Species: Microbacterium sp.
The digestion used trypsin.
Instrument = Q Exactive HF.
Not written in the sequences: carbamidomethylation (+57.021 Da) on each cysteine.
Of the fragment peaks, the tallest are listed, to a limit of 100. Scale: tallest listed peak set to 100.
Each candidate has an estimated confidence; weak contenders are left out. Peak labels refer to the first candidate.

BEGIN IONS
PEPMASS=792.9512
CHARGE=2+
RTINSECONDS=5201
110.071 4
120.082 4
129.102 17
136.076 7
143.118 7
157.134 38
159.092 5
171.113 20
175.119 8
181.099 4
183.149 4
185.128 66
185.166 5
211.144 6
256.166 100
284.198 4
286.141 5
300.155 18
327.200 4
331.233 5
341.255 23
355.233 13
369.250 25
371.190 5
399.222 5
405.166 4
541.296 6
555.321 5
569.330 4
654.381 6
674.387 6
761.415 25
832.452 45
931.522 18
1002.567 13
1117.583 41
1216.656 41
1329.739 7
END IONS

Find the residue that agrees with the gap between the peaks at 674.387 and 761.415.
The gap comes to 87.028. The residue that fits is serine (S), residue mass 87.032.

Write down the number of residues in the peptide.
It contains 17 residues.

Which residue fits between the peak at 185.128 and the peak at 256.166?
The gap equals 71.038 and corresponds to alanine (A), which has a residue mass of 71.037.

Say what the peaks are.
y(3) at 331.23 | y(7) at 674.39 | y(8) at 761.42 | y(9) at 832.45 | y(10) at 931.52 | y(11) at 1002.57 | y(12) at 1117.58 | y(13) at 1216.66 | y(14) at 1329.74 | b(2) at 185.13 | b(3) at 256.17 | b(4) at 369.25 | b(7) at 654.38 | y(1)-H2O at 129.10 | a(2) at 157.13 | a(4) at 341.26 | internal AV-CO at 143.12 | internal AV at 171.11 | internal AIV at 284.20 | internal VDA at 286.14 | internal AIVD at 399.22

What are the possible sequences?
1. ALAIVDAVASTGANALK, probability 99%

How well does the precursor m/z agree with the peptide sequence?
Calculation gives m/z 792.9514, hence an error of -0.3 ppm.

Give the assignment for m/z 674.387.
The signal at m/z 674.387 corresponds to y(7), namely the last 7 residues (TGANALK), charge 1+.

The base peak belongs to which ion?
Identity of m/z 256.166: b(3) - the first 3 residues (ALA), charge 1+.